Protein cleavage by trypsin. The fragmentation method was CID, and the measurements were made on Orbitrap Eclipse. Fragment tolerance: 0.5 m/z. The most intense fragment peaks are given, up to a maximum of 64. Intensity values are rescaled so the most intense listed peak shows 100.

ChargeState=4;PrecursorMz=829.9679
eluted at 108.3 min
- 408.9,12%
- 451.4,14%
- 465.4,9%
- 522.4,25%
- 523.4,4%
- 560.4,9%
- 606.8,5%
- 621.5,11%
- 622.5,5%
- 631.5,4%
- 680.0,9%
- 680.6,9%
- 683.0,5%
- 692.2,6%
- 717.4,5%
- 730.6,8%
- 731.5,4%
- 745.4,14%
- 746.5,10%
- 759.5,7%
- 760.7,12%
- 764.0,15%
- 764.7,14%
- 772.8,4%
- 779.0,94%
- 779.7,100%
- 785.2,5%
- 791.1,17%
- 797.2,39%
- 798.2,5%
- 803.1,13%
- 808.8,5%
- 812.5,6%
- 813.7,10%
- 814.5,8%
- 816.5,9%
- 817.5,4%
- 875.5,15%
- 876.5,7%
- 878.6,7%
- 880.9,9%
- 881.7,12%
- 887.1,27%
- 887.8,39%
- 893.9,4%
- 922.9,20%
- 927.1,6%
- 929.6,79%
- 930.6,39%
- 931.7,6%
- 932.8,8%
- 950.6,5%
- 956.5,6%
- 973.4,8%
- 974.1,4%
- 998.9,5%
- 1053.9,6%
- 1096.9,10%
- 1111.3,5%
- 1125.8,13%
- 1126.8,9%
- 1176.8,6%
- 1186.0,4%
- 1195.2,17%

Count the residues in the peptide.
Length: 27 residues.

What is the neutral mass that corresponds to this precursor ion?
Neutral mass: 3315.842 Da; formula: (m/z − 1.00728) × 4.

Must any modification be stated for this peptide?
Yes, namely a TMTpro tag on the N-terminus, carbamidomethylation on C11 and a TMTpro tag on K27.

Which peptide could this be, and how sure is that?
#1 [TMTpro]-ALAAQGLPVSC[Carbamidomethyl]TAESPTPQALATGIRK[TMTpro] 99%

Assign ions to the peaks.
| m/z | ion |
|---|---|
| 408.9 | b6++ |
| 451.4 | y1 |
| 560.4 | b3 |
| 631.5 | b4 |
| 680.0 | y10++ |
| 730.6 | y11++ |
| 759.5 | b5 |
| 764.0 | b13-H2O++ |
| 779.0 | y12++ |
| 797.2 | y20+++ |
| 813.7 | y13-H2O++ |
| 816.5 | b6 |
| 817.5 | b6 M+1 |
| 878.6 | y5 |
| 880.9 | b15++ |
| 887.1 | y14++ |
| 922.9 | y15++ |
| 929.6 | b7 or b16++ |
| 973.4 | y16++ |
| 1096.9 | y18++ |
| 1125.8 | b9 |
| 1126.8 | b9 M+1 |

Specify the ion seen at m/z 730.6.
What appears at m/z 730.6 is y11++, namely the last 11 residues (TPQALATGIRK), charge 2+.